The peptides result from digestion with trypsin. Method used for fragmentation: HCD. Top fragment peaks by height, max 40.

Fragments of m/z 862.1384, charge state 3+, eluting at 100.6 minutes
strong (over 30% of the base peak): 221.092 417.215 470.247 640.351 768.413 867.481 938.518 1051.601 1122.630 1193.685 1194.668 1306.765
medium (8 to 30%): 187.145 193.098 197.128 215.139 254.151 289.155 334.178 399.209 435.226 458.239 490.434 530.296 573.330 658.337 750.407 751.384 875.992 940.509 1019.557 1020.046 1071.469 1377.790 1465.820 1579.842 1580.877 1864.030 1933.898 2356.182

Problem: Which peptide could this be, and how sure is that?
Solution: GYITLWTGIDSAIAALAVQGIASHR
Conf.: 0.99
Lower-ranked matches: none in contention

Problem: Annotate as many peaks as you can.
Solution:
- internal IT-CO, 187.145
- a2, 193.098
- internal IT-H2O, 197.128
- internal IT, 215.139
- b2, 221.092
- b3, 334.178
- y3, 399.209
- b4-H2O, 417.215
- b4, 435.226
- internal LWTG, 458.239
- y4, 470.247
- b5-H2O, 530.296
- y6, 640.351
- y7-H2O, 750.407
- y7-NH3, 751.384
- y7, 768.413
- y8, 867.481
- y9, 938.518
- y10, 1051.601
- y11, 1122.630
- y12, 1193.685
- y13, 1306.765
- y14, 1377.790
- y16, 1579.842